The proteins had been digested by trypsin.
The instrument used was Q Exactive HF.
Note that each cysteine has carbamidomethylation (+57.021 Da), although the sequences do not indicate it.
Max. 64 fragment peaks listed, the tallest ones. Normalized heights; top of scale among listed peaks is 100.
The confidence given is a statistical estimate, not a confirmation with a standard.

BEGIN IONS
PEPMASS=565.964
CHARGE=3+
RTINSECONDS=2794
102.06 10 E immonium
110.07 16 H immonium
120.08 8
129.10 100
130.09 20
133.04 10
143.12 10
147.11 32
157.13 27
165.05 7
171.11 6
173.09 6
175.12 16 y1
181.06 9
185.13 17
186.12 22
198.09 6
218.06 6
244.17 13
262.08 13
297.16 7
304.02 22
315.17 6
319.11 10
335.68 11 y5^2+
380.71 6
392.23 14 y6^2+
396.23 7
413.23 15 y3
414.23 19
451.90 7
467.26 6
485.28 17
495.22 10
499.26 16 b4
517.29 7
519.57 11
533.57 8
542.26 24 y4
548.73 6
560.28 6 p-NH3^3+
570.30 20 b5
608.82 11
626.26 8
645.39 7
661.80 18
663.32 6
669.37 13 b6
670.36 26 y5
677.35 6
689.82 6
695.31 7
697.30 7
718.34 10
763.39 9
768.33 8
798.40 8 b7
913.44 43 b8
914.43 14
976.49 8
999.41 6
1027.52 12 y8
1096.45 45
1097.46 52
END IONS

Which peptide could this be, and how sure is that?
RINDAVEDIKEHTR
How sure: 0.99
Runners-up: n/a
Probable second peptide in the scan: IAEGKVPACAAMCSTK, charge 3, m/z 565.27; its peaks: 147.11: y1 | 185.13: b2 | 495.22: y4 | 697.30: y6 | 768.33: y7 | 999.41: y9 | 1096.45: y10